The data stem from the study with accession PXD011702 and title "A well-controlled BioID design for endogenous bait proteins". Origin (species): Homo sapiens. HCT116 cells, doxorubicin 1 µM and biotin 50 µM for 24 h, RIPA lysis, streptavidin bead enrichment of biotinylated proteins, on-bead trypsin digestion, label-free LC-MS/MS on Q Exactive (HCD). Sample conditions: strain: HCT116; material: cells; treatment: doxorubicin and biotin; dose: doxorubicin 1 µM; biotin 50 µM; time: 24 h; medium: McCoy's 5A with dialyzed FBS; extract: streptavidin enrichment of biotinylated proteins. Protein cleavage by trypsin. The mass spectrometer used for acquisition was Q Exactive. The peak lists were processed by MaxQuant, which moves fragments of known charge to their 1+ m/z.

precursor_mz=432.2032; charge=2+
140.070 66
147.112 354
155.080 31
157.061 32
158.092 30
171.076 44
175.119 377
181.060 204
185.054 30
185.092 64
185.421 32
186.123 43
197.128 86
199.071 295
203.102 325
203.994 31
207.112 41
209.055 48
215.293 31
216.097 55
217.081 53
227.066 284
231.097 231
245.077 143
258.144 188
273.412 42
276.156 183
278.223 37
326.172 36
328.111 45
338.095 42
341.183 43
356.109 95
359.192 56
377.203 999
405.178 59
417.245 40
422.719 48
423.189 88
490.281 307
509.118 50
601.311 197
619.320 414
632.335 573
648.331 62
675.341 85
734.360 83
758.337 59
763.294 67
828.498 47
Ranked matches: {"EDEITEK": "99%"}
Molecular formula: C35H58N8O17
Theoretical neutral mass: 862.3920 Da
Mass error: -0.2 ppm
Matched intensity: 57%
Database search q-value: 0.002
Protein: Nucleolar protein 58 (NOP58, Q9Y2X3)
Residues: 451-457
Organism: Homo sapiens
Fragment assignments: 147.112 -> y1 | 203.102 -> int. TE-CO | 217.081 -> a2 | 227.066 -> b2-H2O | 231.097 -> int. TE | 245.077 -> b2 | 258.144 -> y2-H2O | 276.156 -> y2 | 356.109 -> b3-H2O | 359.192 -> y3-H2O | 377.203 -> y3 | 490.281 -> y4 | 601.311 -> y5-H2O | 619.320 -> y5 | 734.360 -> y6